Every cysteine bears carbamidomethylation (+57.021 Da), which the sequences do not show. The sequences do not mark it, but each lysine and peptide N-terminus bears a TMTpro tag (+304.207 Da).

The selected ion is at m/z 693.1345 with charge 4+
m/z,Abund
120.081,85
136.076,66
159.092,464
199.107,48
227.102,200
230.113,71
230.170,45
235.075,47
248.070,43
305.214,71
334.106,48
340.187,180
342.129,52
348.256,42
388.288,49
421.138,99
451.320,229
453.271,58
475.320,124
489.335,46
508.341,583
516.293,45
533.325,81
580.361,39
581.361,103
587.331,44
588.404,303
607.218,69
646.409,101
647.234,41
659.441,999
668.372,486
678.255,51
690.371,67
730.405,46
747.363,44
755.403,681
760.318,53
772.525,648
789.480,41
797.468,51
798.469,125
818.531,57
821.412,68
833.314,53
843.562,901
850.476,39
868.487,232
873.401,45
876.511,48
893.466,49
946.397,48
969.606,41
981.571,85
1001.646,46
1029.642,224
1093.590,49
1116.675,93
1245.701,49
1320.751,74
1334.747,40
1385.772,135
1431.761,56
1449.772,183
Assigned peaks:
659.44 b(4)
843.56 b(6)
755.40 y(4)
772.53 b(5)
508.34 y(2)
668.37 y(3)
159.09 Imm-W
588.40 b(3)
868.49 y(5)
451.32 y(1)
1029.64 b(7)
227.10 int PE
1449.77 b(11)
340.19 int PEL
1385.77 b(11)-CH4SO
475.32 b(2)
421.14 int SM[Oxidation]AD
1116.68 b(8)
981.57 y(6)
1320.75 y(9)
305.21 whole tag
453.27 int PELL
1431.76 b(11)-H2O
342.13 int DPE
1245.70 b(9)-H2O
334.11 int M[Oxidation]AD
199.11 int PE-CO
235.08 int SM[Oxidation]
1001.65 a(7)
248.07 int SC
1334.75 b(10)
850.48 y(5)-H2O
Potential peptides: {"GILAIAWSM[Oxidation]ADPELLLSCGK": 0.99}
PTMs: oxidation on M9 | Molecular formula: C112[13C]14H207N25[15N]4O35S2 | Calculated mass: 2768.5102 Da | Backbone bonds with an ion: 15 of 19 | Source protein: Protein transport protein Sec31A (Sec31a, Q9Z2Q1) | Protein's organism: Rattus norvegicus

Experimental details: Source organism: Rattus norvegicus. The protease used was trypsin. Instrument: Q Exactive HF.